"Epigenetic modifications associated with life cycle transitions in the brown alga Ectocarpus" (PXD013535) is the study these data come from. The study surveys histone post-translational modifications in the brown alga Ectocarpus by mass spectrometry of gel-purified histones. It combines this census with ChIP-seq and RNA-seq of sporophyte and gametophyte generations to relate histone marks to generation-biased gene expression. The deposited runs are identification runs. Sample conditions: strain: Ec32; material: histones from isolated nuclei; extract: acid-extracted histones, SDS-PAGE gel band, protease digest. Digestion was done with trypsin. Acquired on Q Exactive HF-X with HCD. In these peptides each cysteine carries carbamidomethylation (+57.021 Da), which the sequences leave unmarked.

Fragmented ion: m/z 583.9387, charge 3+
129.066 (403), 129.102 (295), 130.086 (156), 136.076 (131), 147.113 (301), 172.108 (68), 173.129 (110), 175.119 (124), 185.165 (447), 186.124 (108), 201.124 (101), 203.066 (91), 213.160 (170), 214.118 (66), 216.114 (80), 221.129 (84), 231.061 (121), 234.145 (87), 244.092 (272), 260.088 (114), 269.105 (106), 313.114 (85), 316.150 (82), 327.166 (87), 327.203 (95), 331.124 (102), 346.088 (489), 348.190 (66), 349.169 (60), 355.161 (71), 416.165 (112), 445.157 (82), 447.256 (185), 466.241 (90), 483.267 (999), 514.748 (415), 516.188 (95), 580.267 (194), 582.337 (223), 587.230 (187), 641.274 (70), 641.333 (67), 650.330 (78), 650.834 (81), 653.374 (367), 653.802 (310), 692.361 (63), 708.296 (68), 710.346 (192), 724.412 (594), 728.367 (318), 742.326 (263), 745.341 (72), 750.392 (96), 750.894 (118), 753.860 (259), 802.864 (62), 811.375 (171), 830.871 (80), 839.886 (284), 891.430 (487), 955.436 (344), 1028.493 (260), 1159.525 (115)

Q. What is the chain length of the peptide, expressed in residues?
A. It has 17 residues.

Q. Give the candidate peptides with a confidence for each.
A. AGDSLFMHYSGHGGSVK - very strong

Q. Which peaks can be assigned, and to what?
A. y1 147.113; y5 447.256; y7 641.333; y8 728.367; y9 891.430; y10 1028.493; y10(2+) 514.748; y11 1159.525; y11(2+) 580.267; y12(2+) 653.802; y13(2+) 710.346; y14(2+) 753.860; y15(2+) 811.375; y16(2+) 839.886; b2 129.066; b3 244.092; b4 331.124; y1-H2O 129.102; y1-NH3 130.086; y14-NH3(2+) 745.341; y15-NH3(2+) 802.864; y16-H2O(2+) 830.871; b4-H2O 313.114; int. SL-CO 173.129; int. SL 201.124; int. DS 203.066; int. GDS 260.088; int. MH 269.105; int. DSL 316.150; int. SLF 348.190; immonium Y 136.076
Likely also present: DDDVAAVPPGGR, 2+, precursor 584.78. Ions: y1 175.119; b2 231.061; b3 346.088; b4 445.157; y5 483.267; y6 582.337; b6 587.230; y7 653.374; y8 724.412